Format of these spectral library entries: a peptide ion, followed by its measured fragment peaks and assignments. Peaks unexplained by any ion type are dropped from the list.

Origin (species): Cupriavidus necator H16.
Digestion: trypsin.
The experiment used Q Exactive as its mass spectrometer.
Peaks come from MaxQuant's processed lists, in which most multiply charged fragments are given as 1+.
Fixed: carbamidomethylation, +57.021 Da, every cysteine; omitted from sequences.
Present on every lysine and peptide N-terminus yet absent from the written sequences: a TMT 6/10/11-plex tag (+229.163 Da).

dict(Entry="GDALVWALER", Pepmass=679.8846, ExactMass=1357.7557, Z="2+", ions=[(102.056,0.050,"Imm-E"),(112.088,0.044,"Imm-R-NH3"),(158.093,0.059,"y(1)-NH3"),(159.092,0.254,"Imm-W"),(175.120,0.405,"y(1)"),(230.171,0.394,"whole tag"),(286.154,0.025,"y(2)-H2O"),(287.136,0.042,"y(2)-NH3"),(287.197,0.043,"b(1)"),(304.162,0.028,"y(2)"),(400.220,0.027,"y(3)-NH3"),(402.221,0.114,"b(2)"),(473.258,0.071,"b(3)"),(558.345,0.029,"a(4)"),(586.342,0.160,"b(4)"),(657.414,0.027,"a(5)"),(674.363,0.032,"y(5)"),(685.410,0.242,"b(5)"),(871.491,0.082,"b(6)"),(942.526,0.108,"b(7)"),(957.552,0.125,"y(8)"),(1358.766,1.000,"p")])
P(correct): 99%

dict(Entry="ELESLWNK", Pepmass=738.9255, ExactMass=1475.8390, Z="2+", ions=[(159.093,0.038,"Imm-W"),(230.172,0.732,"whole tag"),(331.220,0.096,"a(1)"),(359.215,0.201,"b(1)"),(376.278,0.302,"y(1)"),(444.305,0.032,"a(2)"),(472.297,0.090,"b(2)"),(490.321,0.113,"y(2)"),(573.347,0.036,"a(3)"),(601.341,0.121,"b(3)"),(660.378,0.031,"a(4)"),(676.401,0.137,"y(3)"),(688.374,0.156,"b(4)"),(729.925,0.031,"p-H2O 2+"),(783.449,0.059,"b(5)-H2O"),(789.484,0.040,"y(4)"),(801.460,0.178,"b(5)"),(876.517,0.088,"y(5)"),(987.539,0.069,"b(6)"),(1005.558,0.067,"y(6)"),(1101.576,0.028,"b(7)"),(1118.646,0.039,"y(7)"),(1476.850,1.000,"p")])
P(correct): 99%

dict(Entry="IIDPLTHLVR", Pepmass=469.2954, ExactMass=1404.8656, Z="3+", ions=[(110.072,0.226,"Imm-H"),(112.088,0.022,"Imm-R-NH3"),(158.093,0.043,"y(1)-NH3"),(175.120,0.253,"y(1)"),(183.150,0.151,"int. PL-CO"),(185.166,0.032,"int. LV-CO"),(211.121,0.019,"int. TH-CO"),(211.146,0.045,"int. PL"),(213.161,0.022,"int. LV"),(223.157,0.039,"int. HL-CO"),(230.172,0.285,"whole tag"),(239.115,0.122,"int. TH"),(251.152,0.074,"int. HL"),(274.189,0.088,"y(2)"),(315.262,0.123,"a(1)"),(343.256,0.273,"b(1)"),(352.200,0.105,"int. LTH"),(370.246,0.024,"y(3)-NH3"),(387.274,0.206,"y(3)"),(428.347,0.022,"a(2)"),(456.341,0.182,"b(2)"),(507.305,0.029,"y(4)-NH3"),(524.333,0.441,"y(4)"),(571.368,1.000,"b(3)"),(607.372,0.044,"y(5)-H2O"),(608.354,0.024,"y(5)-NH3"),(625.381,0.512,"y(5)"),(668.421,0.131,"b(4)"),(720.451,0.024,"y(6)-H2O"),(738.465,0.093,"y(6)"),(753.510,0.037,"a(5)"),(781.507,0.044,"b(5)"),(817.510,0.047,"y(7)-H2O"),(835.517,0.107,"y(7)"),(864.540,0.023,"b(6)-H2O")])
P(correct): 99%

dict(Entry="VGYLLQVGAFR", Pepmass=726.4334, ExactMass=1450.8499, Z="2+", ions=[(101.072,0.089,"Imm-Q"),(112.088,0.060,"Imm-R-NH3"),(120.082,0.335,"Imm-F"),(136.077,0.247,"Imm-Y"),(158.093,0.093,"y(1)-NH3"),(175.120,0.333,"y(1)"),(230.172,1.000,"whole tag"),(301.245,0.121,"a(1)"),(305.162,0.049,"y(2)-NH3"),(329.240,0.099,"b(1)"),(386.262,0.073,"b(2)"),(549.325,0.097,"b(3)"),(662.409,0.111,"b(4)"),(775.496,0.092,"b(5)"),(790.461,0.042,"y(7)"),(903.552,0.102,"b(6)"),(1123.628,0.116,"y(10)"),(1451.867,0.609,"p")])
P(correct): 99%

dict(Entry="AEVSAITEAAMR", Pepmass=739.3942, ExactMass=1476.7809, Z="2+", ions=[(102.056,0.028,"Imm-E"),(104.054,0.026,"Imm-M"),(112.088,0.065,"Imm-R-NH3"),(158.093,0.073,"y(1)-NH3"),(175.120,0.242,"y(1)"),(230.172,0.554,"whole tag"),(273.214,0.070,"a(1)"),(289.135,0.037,"y(2)-NH3"),(301.209,0.109,"b(1)"),(402.256,0.039,"a(2)"),(430.252,0.122,"b(2)"),(448.236,0.088,"y(4)"),(529.321,0.047,"b(3)"),(616.349,0.060,"b(4)"),(687.389,0.092,"b(5)"),(730.390,0.043,"p-H2O 2+"),(800.475,0.089,"b(6)"),(901.521,0.034,"b(7)"),(949.481,0.043,"y(9)"),(1048.547,0.038,"y(10)"),(1101.604,0.029,"b(9)"),(1172.626,0.026,"b(10)"),(1177.588,0.046,"y(11)"),(1477.794,1.000,"p")])
P(correct): 99%

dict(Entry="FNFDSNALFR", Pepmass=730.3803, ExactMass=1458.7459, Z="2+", ions=[(112.088,0.036,"Imm-R-NH3"),(120.082,0.193,"Imm-F"),(157.110,0.013,"y(1)-H2O"),(158.093,0.081,"y(1)-NH3"),(175.120,0.314,"y(1)"),(202.083,0.028,"int. SN"),(230.172,0.402,"whole tag"),(233.166,0.019,"int. LF-CO"),(261.158,0.025,"int. LF"),(262.120,0.021,"int. NF"),(273.121,0.043,"int. SNA"),(305.163,0.107,"y(2)-NH3"),(322.189,0.040,"y(2)"),(349.246,0.080,"a(1)"),(377.241,0.094,"b(1)"),(388.148,0.015,"int. DSNA"),(418.247,0.030,"y(3)-NH3"),(435.273,0.021,"y(3)"),(463.289,0.019,"a(2)"),(491.284,0.083,"b(2)"),(506.311,0.031,"y(4)"),(603.325,0.021,"y(5)-NH3"),(610.357,0.031,"a(3)"),(620.356,0.012,"y(5)"),(638.352,0.056,"b(3)"),(721.378,0.018,"p-H2O 2+"),(736.353,0.023,"b(4)-NH3"),(753.379,0.237,"b(4)"),(822.408,0.066,"y(7)"),(840.412,0.073,"b(5)"),(926.459,0.024,"a(6)"),(936.442,0.031,"b(6)-H2O"),(954.454,0.152,"b(6)"),(969.481,0.047,"y(8)"),(997.496,0.048,"a(7)"),(1025.492,0.229,"b(7)"),(1066.498,0.025,"y(9)-NH3"),(1083.524,0.115,"y(9)"),(1110.578,0.015,"a(8)"),(1138.576,0.071,"b(8)"),(1285.636,0.013,"b(9)"),(1459.758,1.000,"p")])
P(correct): 99%